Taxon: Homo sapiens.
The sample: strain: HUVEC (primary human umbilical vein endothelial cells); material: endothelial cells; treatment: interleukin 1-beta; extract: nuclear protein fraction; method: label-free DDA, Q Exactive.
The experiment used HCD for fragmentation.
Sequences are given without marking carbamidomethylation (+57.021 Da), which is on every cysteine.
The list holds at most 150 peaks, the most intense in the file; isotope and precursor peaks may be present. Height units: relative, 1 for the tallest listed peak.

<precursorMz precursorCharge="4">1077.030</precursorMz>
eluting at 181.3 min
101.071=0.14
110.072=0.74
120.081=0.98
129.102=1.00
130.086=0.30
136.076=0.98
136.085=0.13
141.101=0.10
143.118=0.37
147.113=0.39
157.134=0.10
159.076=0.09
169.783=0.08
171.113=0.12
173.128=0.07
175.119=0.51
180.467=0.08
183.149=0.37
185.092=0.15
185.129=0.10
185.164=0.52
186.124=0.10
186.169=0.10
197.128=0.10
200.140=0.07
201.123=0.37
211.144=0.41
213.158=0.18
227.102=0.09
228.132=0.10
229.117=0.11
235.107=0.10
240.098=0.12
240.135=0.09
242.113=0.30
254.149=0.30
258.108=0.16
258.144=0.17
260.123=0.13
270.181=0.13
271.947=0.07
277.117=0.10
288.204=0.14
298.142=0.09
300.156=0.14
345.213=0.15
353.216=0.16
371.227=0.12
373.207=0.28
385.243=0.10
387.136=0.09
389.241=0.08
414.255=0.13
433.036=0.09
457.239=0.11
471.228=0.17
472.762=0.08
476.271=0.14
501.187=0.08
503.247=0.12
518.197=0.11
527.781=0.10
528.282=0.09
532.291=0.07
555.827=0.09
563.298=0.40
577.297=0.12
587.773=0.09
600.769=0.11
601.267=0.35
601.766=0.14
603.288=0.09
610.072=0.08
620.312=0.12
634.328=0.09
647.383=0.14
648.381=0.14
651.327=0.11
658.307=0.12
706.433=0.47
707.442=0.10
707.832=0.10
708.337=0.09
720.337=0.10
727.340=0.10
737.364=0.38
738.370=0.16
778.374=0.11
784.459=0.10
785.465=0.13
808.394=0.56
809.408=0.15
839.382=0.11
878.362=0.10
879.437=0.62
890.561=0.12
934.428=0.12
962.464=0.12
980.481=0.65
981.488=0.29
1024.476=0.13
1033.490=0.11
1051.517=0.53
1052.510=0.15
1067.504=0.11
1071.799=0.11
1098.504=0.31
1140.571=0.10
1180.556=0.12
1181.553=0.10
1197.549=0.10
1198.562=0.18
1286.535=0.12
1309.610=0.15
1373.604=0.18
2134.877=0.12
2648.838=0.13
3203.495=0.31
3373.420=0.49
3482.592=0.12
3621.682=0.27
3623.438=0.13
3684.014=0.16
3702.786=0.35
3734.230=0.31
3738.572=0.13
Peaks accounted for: 147.113: y1 +K, 389.241: y3 +LE, 476.271: y4 +S, 563.298: y5 +S, 737.364: y7 +SS, 808.394: y8 +A, 879.437: y9 +A, 980.481: y10 +T, 1051.517: y11 +A, 201.123: b2 +VT, 373.207: b4 +TA, 129.102: y1-18, 130.086: y1-17, 258.144: y2-18, 371.227: y3-18, 720.337: y7-17, 962.464: y10-18, 173.128: a2, 345.213: a4, 300.156: int. ALD, 120.081: imm. F, 136.076: imm. Y, 738.370: y7 M+1, 981.488: y10 M+1
Peptide matches:
1. VTTAEREIVRDIKEKLCYVALDFEN[+0.9840]EMATAASSSSLEK (0.65)
2. VTTAEREIVRDIKEKLCYVALDFENEMATAASSSSLEK isolated at M+1 (0.25)
Precursor neutral mass: 4304.091 Da